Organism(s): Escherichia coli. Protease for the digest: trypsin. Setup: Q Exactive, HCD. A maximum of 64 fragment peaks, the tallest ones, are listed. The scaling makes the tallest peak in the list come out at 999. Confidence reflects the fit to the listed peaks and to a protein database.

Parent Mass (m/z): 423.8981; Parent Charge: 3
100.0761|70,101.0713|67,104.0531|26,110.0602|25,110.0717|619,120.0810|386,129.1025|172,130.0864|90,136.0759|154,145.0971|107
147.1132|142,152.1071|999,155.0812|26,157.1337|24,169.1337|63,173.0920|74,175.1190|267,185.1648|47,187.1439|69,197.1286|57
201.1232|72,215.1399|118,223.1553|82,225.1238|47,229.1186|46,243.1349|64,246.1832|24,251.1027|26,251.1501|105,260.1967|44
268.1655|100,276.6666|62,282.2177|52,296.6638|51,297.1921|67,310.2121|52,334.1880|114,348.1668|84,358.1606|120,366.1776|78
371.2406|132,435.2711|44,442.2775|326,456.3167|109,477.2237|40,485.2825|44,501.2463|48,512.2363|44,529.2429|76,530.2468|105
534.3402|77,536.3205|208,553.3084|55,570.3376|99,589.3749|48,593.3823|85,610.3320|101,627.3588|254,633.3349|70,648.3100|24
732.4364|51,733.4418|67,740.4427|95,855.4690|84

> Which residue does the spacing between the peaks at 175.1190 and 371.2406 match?
Between the peaks lies a gap of 196.1216, matching lysine (K) with crotonylation, for which the residue mass is 196.1212.

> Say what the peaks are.
* 442.2775 = y3
* 175.1190 = y1
* 627.3588 = y5
* 371.2406 = y2
* 358.1606 = int LED
* 145.0971 = a2
* 530.2468 = b5
* 610.3320 = y5-NH3
* 268.1655 = b3-H2O
* 570.3376 = y4
* 740.4427 = y6
* 855.4690 = y7
* 173.0920 = b2
* 101.0713 = immonium Q
* 553.3084 = y4-NH3
* 512.2363 = b5-H2O
* 155.0812 = b2-H2O

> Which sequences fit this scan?
* ATLEDLGQAK[Crotonyl]R (prob. 99%)

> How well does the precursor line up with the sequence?
From the calculated m/z, 423.8981, an error of 0.0 ppm follows.